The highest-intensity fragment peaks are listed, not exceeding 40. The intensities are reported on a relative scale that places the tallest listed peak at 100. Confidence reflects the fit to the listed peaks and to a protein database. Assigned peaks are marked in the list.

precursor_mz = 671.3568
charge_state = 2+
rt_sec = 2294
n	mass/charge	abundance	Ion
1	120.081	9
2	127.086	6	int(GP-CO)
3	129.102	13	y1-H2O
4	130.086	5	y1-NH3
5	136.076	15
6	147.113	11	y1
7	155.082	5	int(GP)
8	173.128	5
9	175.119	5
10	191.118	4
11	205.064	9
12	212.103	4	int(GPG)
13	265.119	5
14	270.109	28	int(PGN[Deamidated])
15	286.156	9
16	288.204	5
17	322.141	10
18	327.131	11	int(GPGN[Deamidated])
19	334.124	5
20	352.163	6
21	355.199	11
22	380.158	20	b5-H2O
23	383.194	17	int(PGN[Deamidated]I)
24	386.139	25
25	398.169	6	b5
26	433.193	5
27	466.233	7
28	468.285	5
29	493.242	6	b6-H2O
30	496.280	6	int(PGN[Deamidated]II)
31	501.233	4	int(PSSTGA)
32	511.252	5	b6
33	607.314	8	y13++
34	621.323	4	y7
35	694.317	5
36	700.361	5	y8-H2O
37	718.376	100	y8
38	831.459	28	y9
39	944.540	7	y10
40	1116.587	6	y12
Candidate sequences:
1) AGPGN[Deamidated]IIPSSTGAAK (prob. 0.98)
Intensity explained: 68%
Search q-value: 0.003
Observed mass: 1340.699 Da
Residues whose order the peaks leave open: A1-G2, G4-N5, S9-A14

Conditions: Protease: trypsin. Which instrument? Orbitrap Fusion Lumos.